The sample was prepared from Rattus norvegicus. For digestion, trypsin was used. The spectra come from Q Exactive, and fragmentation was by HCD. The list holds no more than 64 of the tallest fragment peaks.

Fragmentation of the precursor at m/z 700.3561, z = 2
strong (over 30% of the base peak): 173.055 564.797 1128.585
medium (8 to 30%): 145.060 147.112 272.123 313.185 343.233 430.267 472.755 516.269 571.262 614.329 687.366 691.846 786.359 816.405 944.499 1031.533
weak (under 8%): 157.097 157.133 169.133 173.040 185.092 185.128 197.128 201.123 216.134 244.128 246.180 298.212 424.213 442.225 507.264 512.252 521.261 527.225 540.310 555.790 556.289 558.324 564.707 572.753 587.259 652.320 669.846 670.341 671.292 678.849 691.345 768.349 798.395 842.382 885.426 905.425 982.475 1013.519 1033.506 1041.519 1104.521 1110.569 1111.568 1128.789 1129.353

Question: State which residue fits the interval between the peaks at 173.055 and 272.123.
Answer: Gap of 99.068 observed, consistent with residue mass 99.068 for valine (V).

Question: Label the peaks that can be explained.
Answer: 147.11 is y_1; 246.18 is y_2; 343.23 is y_3; 430.27 is y_4; 558.32 is y_5; 687.37 is y_6; 816.41 is y_7; 944.50 is y_8; 472.76 is y_8++; 1031.53 is y_9; 516.27 is y_9++; 1128.59 is y_10; 564.80 is y_10++; 614.33 is y_11++; 173.06 is b_1; 272.12 is b_2; 842.38 is b_7; 540.31 is y_5-H2O; 670.34 is y_6-NH3; 798.40 is y_7-H2O; 1013.52 is y_9-H2O; 507.26 is y_9-H2O++; 1110.57 is y_10-H2O; 1111.57 is y_10-NH3; 555.79 is y_10-H2O++; 556.29 is y_10-NH3++; 145.06 is a_1; 244.13 is a_2; 691.35 is prec-H2O++; 691.85 is prec-NH3++; 157.10 is internal PS-CO; 169.13 is internal VP-CO; 185.09 is internal PS; 197.13 is internal VP; 216.13 is internal SK; 313.19 is internal PSK; 442.23 is internal PSKE

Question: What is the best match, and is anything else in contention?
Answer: [Carbamyl]-EVPSKEEQSPVK, probability 90%

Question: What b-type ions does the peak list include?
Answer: b1, b2 and b7.

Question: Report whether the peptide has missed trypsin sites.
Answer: No cut occurred after K5, so the count is 1.

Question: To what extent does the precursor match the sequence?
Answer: The deviation from the calculated m/z of 700.3568 is -1.0 ppm.